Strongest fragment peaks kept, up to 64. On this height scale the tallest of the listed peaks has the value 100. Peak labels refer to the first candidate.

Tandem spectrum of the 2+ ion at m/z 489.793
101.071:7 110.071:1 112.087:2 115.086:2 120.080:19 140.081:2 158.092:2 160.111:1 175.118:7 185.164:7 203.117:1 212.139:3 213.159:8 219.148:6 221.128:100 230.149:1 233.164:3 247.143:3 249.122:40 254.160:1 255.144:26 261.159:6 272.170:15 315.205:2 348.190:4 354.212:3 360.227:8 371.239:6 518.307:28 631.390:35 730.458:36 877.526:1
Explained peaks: 175.12 (y(1) +R) | 272.17 (y(2) +P) | 371.24 (y(3) +V) | 518.31 (y(4) +F) | 631.39 (y(5) +L) | 730.46 (y(6) +V) | 877.53 (y(7) +F) | 249.12 (b(2) +TF) | 348.19 (b(3) +V) | 158.09 (y(1)-NH3) | 254.16 (y(2)-H2O) | 255.14 (y(2)-NH3) | 354.21 (y(3)-NH3) | 221.13 (a(2)) | 185.16 (internal VL-CO) | 213.16 (internal VL) | 219.15 (internal FV-CO) | 233.16 (internal LF-CO) | 247.14 (internal FV) | 261.16 (internal LF) | 360.23 (internal FVL) | 112.09 (Imm-R-NH3) | 120.08 (Imm-F)
Putative peptide: TFVLFVPR
Conf.: near certain
Modifications: none
Chemical formula: C49H75N11O10
Share of listed intensity explained: 95%
Taxon: Nematostella vectensis
Observed mass: 977.571 Da

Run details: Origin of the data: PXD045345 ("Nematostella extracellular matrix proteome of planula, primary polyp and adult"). The origin of the sample is Nematostella vectensis. Sample details: material: decellularized mesoglea (extracellular matrix). Proteins were digested with trypsin. What were the spectra measured on? Q Exactive.